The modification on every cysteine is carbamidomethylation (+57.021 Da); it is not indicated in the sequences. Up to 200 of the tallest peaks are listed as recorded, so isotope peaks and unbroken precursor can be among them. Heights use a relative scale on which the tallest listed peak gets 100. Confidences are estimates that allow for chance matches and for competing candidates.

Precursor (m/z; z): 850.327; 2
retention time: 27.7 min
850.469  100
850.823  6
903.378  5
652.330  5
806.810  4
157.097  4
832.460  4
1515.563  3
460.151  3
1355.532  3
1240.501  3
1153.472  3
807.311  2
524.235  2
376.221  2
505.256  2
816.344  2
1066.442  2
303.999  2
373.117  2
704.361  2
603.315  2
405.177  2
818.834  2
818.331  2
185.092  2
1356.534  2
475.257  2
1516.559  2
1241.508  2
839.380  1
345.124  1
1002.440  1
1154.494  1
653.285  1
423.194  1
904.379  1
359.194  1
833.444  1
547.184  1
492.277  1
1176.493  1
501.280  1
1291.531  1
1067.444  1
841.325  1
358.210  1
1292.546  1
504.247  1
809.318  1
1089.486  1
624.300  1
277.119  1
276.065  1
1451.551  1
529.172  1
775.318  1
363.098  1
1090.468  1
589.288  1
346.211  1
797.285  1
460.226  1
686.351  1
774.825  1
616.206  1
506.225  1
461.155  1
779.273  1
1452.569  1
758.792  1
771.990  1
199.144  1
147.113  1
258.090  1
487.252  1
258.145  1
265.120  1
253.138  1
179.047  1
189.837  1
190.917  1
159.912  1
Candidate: SPCDSSYSYETM(+15.99)EK
Confidence: confident
Modified residues: oxidation on M12 | Calculated monoisotopic mass: 1698.6389 Da | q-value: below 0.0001 | Observed mass: 1698.639 Da | Residues whose order the peaks leave open: M12-E13
Peak assignments: 903.378 (y7) | 806.810 (y13^2) | 157.097 (a2) | 1515.563 (y12) | 460.151 (b4) | 1355.532 (y11) | 1240.501 (y10) | 1153.472 (y9) | 807.311 (y13^2 M+1) | 524.235 (y4) | 816.344 (y6) | 1066.442 (y8) | 373.117 (internal PCD) | 405.177 (y3-H2O) | 818.834 (parent-CH4SO^2 M+1) | 818.331 (parent-CH4SO^2) | 185.092 (b2) | 1356.534 (y11 M+1) | 1516.559 (y12 M+1) | 1241.508 (y10 M+1) | 839.380 (y7-CH4SO) | 345.124 (b3) | 1002.440 (y8-CH4SO) | 653.285 (y5) | 423.194 (y3) | 904.379 (y7 M+1) | 359.194 (y3-CH4SO) | 547.184 (b5) | 1291.531 (y11-CH4SO) | 1067.444 (y8 M+1) | 841.325 (parent-H2O^2) | 276.065 (internal CD) | 529.172 (b5-H2O) | 363.098 (internal CDS) | 797.285 (b7) | 616.206 (b6-H2O) | 506.225 (y4-H2O) | 461.155 (b4 M+1) | 779.273 (b7-H2O) | 147.113 (y1) | 258.090 (internal PC) | 258.145 (y2-H2O)

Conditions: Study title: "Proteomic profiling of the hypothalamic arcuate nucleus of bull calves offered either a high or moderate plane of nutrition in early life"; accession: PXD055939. The sample was taken from Bos taurus. Sample conditions: material: hypothalamic arcuate nucleus. Proteolytic enzyme: trypsin. Note that the data were acquired on Q Exactive HF with HCD fragmentation.